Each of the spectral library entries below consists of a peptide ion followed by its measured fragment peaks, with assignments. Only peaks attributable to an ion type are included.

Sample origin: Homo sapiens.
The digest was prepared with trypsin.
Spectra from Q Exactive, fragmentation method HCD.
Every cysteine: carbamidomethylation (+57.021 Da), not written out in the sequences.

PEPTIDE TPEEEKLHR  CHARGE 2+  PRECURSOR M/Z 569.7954
102.0544: 14 [immonium E], 112.0868: 14 [immonium R-NH3], 158.0916: 13 [y1-NH3], 171.1120: 46 [a2], 175.1186: 100 [y1],
181.0977: 8 [b2-H2O], 199.1070: 62 [b2], 310.1388: 13 [b3-H2O], 312.1763: 26 [y2], 328.1483: 17 [b3],
338.1354: 11 [internal PEE-H2O], 356.1410: 7 [internal PEE], 425.2616: 31 [y3], 457.1941: 12 [b4], 519.2736: 21 [y8 2+],
553.3550: 28 [y4], 682.3967: 43 [y5], 811.4376: 76 [y6], 940.4818: 81 [y7], 1037.5228: 10 [y8]
Estimated confidence: 0.99

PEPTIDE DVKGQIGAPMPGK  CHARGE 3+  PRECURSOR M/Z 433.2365
101.0710: 4 [immonium Q], 127.0864: 2 [internal PG-CO], 129.0656: 2 [internal GA], 129.1019: 24 [y1-H2O], 130.0859: 6 [y1-NH3],
141.1015: 3 [internal AP-CO], 147.1123: 14 [y1], 155.0811: 4 [internal PG], 169.0964: 2 [internal AP], 171.1131: 1 [internal IG],
186.0869: 3 [internal GQ], 186.1231: 5 [y2-H2O], 187.1072: 17 [a2], 201.1047: 12 [internal PM-CO], 204.1337: 17 [y2],
215.1019: 4 [b2], 226.1177: 2 [internal GAP], 229.0995: 7 [internal PM], 265.1428: 5 [y5 2+], 283.1758: 7 [y3-H2O],
301.1858: 100 [y3], 314.1801: 4 [internal KGQ], 325.1859: 2 [b3-H2O], 343.1969: 2 [b3], 356.1915: 1 [internal GQIG],
382.2071: 2 [b4-H2O], 400.2183: 4 [b4], 414.2164: 1 [y4-H2O], 500.2827: 1 [a5], 528.2760: 28 [b5],
529.2791: 28 [y5], 600.3129: 3 [y6], 641.3641: 1 [b6], 657.3370: 9 [y7], 681.3575: 1 [b7-NH3],
698.3807: 6 [b7], 769.4188: 1 [b8]
Estimated confidence: 0.99

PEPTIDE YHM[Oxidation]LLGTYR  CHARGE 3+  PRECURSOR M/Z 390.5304
110.0715: 10 [immonium H], 112.0874: 3 [immonium R-NH3], 136.0758: 53 [immonium Y], 158.0923: 9 [y1-NH3], 175.1189: 26 [y1],
301.1293: 40 [b2], 321.1551: 9 [y2-NH3], 338.1837: 19 [y2], 384.1670: 17 [b3-CH4SO], 430.1535: 6 [b3-H2O],
439.2295: 12 [y3], 448.1653: 56 [b3], 478.2433: 29 [y4-H2O], 496.2526: 100 [y4], 533.2548: 8 [a4],
561.2485: 29 [b4], 591.3263: 5 [y5-H2O], 609.3354: 5 [y5]
Estimated confidence: 0.99